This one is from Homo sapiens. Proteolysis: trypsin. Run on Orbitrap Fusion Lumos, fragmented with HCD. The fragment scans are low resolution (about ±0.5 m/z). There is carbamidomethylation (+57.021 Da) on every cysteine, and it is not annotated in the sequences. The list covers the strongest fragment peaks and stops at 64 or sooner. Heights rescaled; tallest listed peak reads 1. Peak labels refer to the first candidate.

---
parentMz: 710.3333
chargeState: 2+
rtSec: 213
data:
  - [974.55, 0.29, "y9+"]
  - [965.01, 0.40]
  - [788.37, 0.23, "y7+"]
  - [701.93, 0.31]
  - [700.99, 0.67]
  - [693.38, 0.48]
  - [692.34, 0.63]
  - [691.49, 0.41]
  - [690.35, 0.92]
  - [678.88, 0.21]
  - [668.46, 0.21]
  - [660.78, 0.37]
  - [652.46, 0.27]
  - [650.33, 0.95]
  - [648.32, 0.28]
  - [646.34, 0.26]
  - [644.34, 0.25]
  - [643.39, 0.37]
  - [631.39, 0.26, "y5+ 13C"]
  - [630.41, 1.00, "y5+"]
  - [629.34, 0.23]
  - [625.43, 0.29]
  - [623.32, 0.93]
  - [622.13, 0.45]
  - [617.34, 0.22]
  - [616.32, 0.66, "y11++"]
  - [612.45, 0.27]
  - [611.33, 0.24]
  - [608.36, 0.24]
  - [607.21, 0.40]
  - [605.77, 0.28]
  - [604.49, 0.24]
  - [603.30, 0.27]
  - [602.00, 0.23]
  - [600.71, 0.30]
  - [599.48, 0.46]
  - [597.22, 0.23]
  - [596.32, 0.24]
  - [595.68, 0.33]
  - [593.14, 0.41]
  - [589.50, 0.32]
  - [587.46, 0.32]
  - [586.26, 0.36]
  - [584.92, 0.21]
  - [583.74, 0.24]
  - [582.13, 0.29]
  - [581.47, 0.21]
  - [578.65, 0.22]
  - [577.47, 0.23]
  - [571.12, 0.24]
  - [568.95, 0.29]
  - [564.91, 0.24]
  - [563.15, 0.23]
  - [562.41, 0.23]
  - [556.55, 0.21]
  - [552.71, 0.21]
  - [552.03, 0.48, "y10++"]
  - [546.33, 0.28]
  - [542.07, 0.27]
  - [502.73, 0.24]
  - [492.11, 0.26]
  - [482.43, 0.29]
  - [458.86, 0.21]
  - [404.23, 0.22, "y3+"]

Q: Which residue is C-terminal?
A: K, that is, lysine.

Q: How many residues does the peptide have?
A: Number of residues: 13.

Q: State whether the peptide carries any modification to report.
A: No reportable modification.

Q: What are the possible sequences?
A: STEQDAASPEKEK, secure, 98%

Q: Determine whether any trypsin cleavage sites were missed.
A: No cut occurred after K11, so the count is 1.